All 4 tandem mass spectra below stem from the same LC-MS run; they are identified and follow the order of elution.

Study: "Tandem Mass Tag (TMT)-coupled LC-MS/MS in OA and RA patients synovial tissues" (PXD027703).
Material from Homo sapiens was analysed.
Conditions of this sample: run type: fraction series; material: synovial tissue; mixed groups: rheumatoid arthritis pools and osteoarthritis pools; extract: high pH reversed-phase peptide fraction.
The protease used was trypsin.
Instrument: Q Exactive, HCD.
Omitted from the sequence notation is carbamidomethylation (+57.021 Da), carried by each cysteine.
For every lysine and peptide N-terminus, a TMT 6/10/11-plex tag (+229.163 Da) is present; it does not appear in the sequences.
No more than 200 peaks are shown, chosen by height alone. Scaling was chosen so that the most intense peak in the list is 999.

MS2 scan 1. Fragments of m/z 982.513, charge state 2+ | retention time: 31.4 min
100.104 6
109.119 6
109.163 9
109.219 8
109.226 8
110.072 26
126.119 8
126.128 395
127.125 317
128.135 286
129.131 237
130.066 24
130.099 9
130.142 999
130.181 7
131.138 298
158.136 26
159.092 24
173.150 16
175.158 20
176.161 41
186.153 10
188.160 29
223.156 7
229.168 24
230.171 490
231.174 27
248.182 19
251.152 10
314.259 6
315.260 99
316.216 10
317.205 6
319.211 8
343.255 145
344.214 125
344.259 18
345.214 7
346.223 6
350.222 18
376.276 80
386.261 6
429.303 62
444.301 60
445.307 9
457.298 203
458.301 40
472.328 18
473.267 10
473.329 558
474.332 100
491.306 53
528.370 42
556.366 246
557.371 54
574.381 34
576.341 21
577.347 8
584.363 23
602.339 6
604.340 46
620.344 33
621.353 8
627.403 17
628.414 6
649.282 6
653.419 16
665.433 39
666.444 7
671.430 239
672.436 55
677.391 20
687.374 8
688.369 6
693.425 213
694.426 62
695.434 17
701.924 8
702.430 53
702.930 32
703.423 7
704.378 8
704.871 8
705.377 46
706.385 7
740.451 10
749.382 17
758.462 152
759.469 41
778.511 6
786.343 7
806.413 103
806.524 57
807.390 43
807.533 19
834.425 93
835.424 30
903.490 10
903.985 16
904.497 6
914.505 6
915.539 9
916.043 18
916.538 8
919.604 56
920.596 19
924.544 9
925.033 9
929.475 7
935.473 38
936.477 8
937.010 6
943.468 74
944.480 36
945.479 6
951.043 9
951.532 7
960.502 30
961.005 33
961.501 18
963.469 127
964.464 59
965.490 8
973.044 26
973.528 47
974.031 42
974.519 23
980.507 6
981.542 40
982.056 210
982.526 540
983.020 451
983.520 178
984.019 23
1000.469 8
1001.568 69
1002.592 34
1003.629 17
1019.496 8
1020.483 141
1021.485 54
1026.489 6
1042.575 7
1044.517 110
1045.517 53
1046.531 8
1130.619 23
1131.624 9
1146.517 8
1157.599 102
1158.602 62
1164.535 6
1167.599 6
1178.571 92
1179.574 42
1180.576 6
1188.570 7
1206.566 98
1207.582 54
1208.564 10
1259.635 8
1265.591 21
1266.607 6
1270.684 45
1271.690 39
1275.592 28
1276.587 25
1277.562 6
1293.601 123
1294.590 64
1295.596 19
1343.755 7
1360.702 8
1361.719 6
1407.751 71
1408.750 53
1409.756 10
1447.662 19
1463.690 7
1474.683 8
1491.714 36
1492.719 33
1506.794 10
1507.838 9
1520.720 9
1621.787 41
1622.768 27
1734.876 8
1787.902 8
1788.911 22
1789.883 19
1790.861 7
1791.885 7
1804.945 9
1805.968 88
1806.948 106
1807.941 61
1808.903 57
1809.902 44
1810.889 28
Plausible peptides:
1. ITCTEEGWSPTPK (prob. 99%)
Annotation:
y1 376.28
y2 473.33
y3 574.38
y4 671.43
y5 758.46
y7 1001.57
y8 1130.62
y9 1259.64
y10 1360.70
y11 1520.72
y12 1621.79
b1 343.26
b2 444.30
b3 604.34
b4 705.38
b5 834.43
b6 963.47
b7 1020.48
b8 1206.57
b9 1293.60
b11 1491.71
y3-H2O 556.37
y4-H2O 653.42
y5-H2O 740.45
b4-H2O 687.37
b8-H2O 1188.57
b9-H2O 1275.59
a1 315.26
a3 576.34
a4 677.39
a6 935.47
a8 1178.57
precursor-H2O^2 973.53
W immonium 159.09
cleaved tag 230.17
tag reporter 126.12
tag reporter 126.13
tag reporter 127.13
tag reporter 128.14
tag reporter 129.13
tag reporter 130.14
tag reporter 131.14
cleaved tag+i 231.17
b1+i 344.26
b2+i 445.31
y2+i 474.33
y3-H2O+i 557.37
a3+i 577.35
y4+i 672.44
b4+i 706.39
y5+i 759.47
b5+i 835.42
a6+i 936.48
b6+i 964.46
precursor-H2O^2+i 974.03
b7+i 1021.49
y8+i 1131.62
a8+i 1179.57
a8+2i 1180.58
b9-H2O+i 1276.59
b11+i 1492.72
Further peaks fit a co-eluting peptide: NLVHIITHGEEKD, charge 2, m/z 982.06; its peaks: b2 457.30, y2 491.31, y3 620.34, b4 693.43, y5 806.41, y6 943.47, y7 1044.52, y8 1157.60, y9 1270.68, y10 1407.75

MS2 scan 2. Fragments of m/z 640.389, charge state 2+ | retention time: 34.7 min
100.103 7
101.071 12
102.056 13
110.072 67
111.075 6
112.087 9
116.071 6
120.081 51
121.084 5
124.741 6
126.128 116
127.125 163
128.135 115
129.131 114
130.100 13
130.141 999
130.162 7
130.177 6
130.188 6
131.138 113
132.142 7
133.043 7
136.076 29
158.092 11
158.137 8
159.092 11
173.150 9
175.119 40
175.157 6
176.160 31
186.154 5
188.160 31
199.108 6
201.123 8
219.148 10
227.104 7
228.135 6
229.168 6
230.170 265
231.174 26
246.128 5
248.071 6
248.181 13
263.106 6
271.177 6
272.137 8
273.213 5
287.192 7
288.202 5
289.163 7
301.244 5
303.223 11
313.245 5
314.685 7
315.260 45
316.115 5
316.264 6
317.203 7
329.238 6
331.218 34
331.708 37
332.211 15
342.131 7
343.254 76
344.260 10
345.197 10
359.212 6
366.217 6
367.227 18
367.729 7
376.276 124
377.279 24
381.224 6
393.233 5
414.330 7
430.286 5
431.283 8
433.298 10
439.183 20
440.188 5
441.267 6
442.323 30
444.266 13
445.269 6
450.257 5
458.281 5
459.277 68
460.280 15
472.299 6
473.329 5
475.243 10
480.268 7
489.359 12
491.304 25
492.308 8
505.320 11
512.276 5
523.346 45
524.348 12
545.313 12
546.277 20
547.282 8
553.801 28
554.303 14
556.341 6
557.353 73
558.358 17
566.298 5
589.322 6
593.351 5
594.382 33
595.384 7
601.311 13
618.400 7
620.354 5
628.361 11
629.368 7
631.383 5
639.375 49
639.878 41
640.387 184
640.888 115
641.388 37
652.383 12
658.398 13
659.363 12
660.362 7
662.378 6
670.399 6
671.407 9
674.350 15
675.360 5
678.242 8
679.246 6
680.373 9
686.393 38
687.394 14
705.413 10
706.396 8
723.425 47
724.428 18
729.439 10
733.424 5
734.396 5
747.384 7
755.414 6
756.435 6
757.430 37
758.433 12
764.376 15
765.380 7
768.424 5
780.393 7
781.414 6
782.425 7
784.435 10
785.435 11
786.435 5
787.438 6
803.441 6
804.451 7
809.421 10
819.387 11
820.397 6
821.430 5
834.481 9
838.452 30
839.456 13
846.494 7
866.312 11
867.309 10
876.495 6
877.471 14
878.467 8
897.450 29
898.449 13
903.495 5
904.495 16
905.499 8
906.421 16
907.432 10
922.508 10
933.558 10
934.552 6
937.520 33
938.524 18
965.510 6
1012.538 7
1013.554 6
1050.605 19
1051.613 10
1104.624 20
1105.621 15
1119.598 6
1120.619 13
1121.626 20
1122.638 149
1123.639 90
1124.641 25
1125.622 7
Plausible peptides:
1. LVDEAFK (prob. 99%)
Annotation:
y1 376.28
y2 523.35
y3 594.38
y4 723.43
y5 838.45
y6 937.52
b1 343.25
b2 442.32
b3 557.35
b4 686.39
b5 757.43
b6 904.50
y4-H2O 705.41
y4-NH3 706.40
y5-NH3 821.43
a1 315.26
a2 414.33
a4 658.40
a5 729.44
precursor-H2O^2 631.38
precursor^2 640.39
internal-DEA 316.12
E immonium 102.06
F immonium 120.08
cleaved tag 230.17
tag reporter 126.13
tag reporter 127.13
tag reporter 128.14
tag reporter 129.13
tag reporter 130.14
tag reporter 131.14
F immonium+i 121.08
tag reporter+i 132.14
cleaved tag+i 231.17
a1+i 316.26
b1+i 344.26
y1+i 377.28
y2+i 524.35
b3+i 558.36
y3+i 595.38
precursor^2+i 640.89
precursor^2+2i 641.39
b4+i 687.39
y4+i 724.43
b5+i 758.43
y5+i 839.46
b6+i 905.50
y6+i 938.52

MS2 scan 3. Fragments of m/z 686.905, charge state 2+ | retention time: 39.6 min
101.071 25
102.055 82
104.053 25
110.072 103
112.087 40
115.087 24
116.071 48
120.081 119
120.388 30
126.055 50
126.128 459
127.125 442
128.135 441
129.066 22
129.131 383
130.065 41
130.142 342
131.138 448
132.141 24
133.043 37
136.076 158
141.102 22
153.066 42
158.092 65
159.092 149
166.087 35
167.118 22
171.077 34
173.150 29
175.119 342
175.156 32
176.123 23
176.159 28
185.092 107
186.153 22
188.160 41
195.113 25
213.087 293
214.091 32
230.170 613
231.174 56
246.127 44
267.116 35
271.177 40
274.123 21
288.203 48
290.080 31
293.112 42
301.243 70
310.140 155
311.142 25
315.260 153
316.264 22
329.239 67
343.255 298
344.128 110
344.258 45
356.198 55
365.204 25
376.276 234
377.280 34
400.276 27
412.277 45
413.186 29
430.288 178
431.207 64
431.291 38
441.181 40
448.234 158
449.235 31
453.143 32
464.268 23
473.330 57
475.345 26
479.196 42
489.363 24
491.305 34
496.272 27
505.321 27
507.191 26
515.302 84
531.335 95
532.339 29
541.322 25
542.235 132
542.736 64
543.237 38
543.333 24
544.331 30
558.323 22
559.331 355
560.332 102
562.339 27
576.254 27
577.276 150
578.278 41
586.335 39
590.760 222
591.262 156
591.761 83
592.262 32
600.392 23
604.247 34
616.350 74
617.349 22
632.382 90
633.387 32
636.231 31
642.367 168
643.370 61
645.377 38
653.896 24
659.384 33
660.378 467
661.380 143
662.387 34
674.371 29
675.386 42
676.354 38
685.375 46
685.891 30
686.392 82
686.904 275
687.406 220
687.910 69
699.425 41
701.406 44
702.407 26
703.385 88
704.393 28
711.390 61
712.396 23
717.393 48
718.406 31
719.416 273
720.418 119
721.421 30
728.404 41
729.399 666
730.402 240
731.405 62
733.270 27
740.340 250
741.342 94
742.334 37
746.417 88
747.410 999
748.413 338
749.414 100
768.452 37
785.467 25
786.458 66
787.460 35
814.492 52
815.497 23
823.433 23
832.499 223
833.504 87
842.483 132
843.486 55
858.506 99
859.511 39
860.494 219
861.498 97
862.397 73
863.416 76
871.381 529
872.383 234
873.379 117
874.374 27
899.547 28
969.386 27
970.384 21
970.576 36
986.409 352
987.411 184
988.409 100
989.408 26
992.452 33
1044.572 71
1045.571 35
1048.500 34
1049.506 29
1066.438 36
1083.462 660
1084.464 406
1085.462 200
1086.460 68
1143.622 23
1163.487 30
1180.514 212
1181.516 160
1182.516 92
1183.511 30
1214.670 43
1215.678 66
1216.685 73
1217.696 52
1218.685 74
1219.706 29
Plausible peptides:
1. VADALSLAVER (prob. 90%)
Annotation:
y1 175.12
y8 858.51
y10 1044.57
b1 329.24
b2 400.28
b3 515.30
b4 586.34
b5 699.43
b6 786.46
b7 899.55
b8 970.58
y1-NH3 158.09
b6-H2O 768.45
a1 301.24
precursor^2 686.90
E immonium 102.06
R-NH3 immonium 112.09
cleaved tag 230.17
tag reporter 126.13
tag reporter 127.13
tag reporter 128.14
tag reporter 129.13
tag reporter 130.14
tag reporter 131.14
tag reporter+i 132.14
y1+i 176.12
cleaved tag+i 231.17
precursor^2+i 687.41
precursor^2+2i 687.91
b6+i 787.46
y8+i 859.51
y10+i 1045.57

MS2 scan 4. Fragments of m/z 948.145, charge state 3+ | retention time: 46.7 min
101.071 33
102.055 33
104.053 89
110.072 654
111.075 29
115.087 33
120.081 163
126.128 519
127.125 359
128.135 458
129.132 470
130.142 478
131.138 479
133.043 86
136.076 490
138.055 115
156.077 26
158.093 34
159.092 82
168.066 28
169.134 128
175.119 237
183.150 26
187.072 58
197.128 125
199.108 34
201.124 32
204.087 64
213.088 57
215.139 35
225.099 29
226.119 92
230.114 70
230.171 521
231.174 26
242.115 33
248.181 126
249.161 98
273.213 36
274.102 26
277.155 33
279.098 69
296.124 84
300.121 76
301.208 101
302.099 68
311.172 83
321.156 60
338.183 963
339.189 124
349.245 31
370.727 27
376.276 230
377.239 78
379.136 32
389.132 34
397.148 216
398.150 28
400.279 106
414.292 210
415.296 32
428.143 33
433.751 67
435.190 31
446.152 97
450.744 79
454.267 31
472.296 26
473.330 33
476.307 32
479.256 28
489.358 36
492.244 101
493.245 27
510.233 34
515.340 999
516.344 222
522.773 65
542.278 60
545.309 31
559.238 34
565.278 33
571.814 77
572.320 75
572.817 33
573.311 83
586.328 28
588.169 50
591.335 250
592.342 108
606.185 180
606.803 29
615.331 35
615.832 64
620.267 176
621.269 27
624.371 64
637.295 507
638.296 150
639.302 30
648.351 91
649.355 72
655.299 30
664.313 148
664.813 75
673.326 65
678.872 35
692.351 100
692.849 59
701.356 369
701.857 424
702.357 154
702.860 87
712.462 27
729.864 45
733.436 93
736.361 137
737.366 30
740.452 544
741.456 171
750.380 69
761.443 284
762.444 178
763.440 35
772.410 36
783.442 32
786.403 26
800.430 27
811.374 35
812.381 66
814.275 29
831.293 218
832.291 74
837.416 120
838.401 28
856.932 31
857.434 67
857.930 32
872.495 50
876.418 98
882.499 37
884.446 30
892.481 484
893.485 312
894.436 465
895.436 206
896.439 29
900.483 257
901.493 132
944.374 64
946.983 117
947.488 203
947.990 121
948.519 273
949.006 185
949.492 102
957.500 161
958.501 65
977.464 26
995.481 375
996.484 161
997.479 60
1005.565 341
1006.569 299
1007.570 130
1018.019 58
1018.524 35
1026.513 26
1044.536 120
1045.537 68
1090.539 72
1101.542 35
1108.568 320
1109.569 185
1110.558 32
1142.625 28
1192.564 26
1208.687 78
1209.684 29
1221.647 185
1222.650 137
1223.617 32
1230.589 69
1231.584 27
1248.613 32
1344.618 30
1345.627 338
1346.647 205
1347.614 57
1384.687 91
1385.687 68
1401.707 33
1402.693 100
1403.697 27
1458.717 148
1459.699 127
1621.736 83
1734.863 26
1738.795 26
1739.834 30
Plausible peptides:
1. ALTPQCGSGEDLYILTGTVPSDYR (prob. 99%)
Annotation:
y1 175.12
y2 338.18
y5 637.30
y6 736.36
y7 837.42
y8 894.44
y9 995.48
y10 1108.57
y11 1221.65
b1 301.21
b2 414.29
b3 515.34
b5 740.45
b6 900.48
b7 957.50
b8 1044.54
b10 1230.59
b11 1345.63
b12 1458.72
b14 1734.86
y1-NH3 158.09
y2-NH3 321.16
y5-NH3 620.27
y8-H2O 876.42
y9-H2O 977.46
a1 273.21
internal-VP-CO 169.13
internal-GE 187.07
internal-VP 197.13
internal-TP 199.11
internal-TV 201.12
internal-LT 215.14
internal-PQ 226.12
internal-LY-CO 249.16
internal-SGE 274.10
internal-LY 277.16
internal-DY 279.10
internal-PSD 300.12
internal-GED 302.10
internal-SGED 389.13
Q immonium 101.07
E immonium 102.06
C(cam) immonium 133.04
Y immonium 136.08
cleaved tag 230.17
tag reporter 126.13
tag reporter 127.13
tag reporter 128.14
tag reporter 129.13
tag reporter 130.14
tag reporter 131.14
cleaved tag+i 231.17
y2+i 339.19
b2+i 415.30
b3+i 516.34
y5-NH3+i 621.27
y5+i 638.30
y5+2i 639.30
y6+i 737.37
b5+i 741.46
y8+i 895.44
y8+2i 896.44
b6+i 901.49
b7+i 958.50
y9+i 996.48
b8+i 1045.54
y10+i 1109.57
y11+i 1222.65
b10+i 1231.58